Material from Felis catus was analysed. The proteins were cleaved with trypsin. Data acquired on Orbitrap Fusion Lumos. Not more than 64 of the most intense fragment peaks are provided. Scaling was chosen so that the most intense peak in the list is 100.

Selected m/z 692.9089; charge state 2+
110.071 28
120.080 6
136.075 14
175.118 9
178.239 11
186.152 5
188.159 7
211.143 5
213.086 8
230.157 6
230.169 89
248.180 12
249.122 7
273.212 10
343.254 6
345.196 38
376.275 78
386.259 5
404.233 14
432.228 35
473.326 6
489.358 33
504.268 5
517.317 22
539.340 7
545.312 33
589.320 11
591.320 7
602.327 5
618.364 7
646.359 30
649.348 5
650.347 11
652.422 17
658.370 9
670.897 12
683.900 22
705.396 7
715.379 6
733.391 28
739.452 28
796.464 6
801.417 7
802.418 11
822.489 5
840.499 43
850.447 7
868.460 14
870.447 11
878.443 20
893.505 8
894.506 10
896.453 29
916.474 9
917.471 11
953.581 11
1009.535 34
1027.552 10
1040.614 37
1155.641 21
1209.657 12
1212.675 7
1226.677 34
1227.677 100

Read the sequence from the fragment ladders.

The precursor at m/z 692.9089 with charge 2+ has a neutral mass of 1383.803 Da.

y-ion ladder, read starting at the C-terminus, from H2O plus a proton (19.018):
y1 376.275: +357.257 = K(+229.16)
y2 489.358: +113.083 = L/I
y3 652.422: +163.064 = Y
y4 739.452: +87.030 = S
y5 840.499: +101.047 = T
y6 953.581: +113.082 = L/I
y7 1040.614: +87.033 = S
MH+ minus the last y ion: 344.20 = D with the terminal +229.16

In the b series, reading runs from the N-terminus and begins at a proton (1.007):
b1 345.196: +344.189 = D with the terminal +229.16
b2 432.228: +87.032 = S
b3 545.312: +113.084 = L/I
b4 646.359: +101.047 = T
b5 733.391: +87.032 = S
b6 896.453: +163.062 = Y
b7 1009.535: +113.082 = L/I
From the final b ion to the full peptide (MH+, water subtracted): 357.26 = K(+229.16)

The match is the peptide (+229.16)-DSITSYLK(+229.16). Its calculated mass is 1383.802 Da. Telling L from I takes more than these masses.

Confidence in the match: 99%
Marked peaks:
376.275	y1
489.358	y2
652.422	y3
739.452	y4
840.499	y5
953.581	y6
1040.614	y7
345.196	b1
432.228	b2
545.312	b3
646.359	b4
733.391	b5
896.453	b6
1009.535	b7
822.489	y5-H2O
715.379	b5-H2O
878.443	b6-H2O
404.233	a2
517.317	a3
618.364	a4
705.396	a5
868.460	a6
683.900	prec-H2O++
136.075	imm. Y
230.169	whole tag